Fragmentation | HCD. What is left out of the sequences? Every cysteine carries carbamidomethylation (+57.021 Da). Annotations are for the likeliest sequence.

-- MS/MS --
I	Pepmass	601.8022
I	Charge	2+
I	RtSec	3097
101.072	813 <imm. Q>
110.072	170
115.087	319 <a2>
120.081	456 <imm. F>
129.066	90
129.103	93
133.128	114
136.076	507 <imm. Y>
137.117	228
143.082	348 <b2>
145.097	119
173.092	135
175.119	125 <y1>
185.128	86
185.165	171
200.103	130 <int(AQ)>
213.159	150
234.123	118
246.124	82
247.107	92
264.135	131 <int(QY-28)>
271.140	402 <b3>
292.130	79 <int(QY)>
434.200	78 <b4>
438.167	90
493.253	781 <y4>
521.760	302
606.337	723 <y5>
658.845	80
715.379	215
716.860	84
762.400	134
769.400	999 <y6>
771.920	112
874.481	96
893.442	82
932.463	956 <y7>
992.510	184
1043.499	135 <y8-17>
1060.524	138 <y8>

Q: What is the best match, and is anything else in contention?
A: AAQYYLGNFR - 0.99

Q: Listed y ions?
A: y1, y4, y5, y6, y7 and y8.

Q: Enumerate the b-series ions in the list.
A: b2, b3 and b4.

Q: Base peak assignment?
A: Peak at m/z 769.400, assigned y6: the last 6 residues (YLGNFR), charge 1+.

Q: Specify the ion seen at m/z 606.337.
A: The ion y5 gives the peak at m/z 606.337; it corresponds to the last 5 residues (LGNFR), charge 1+.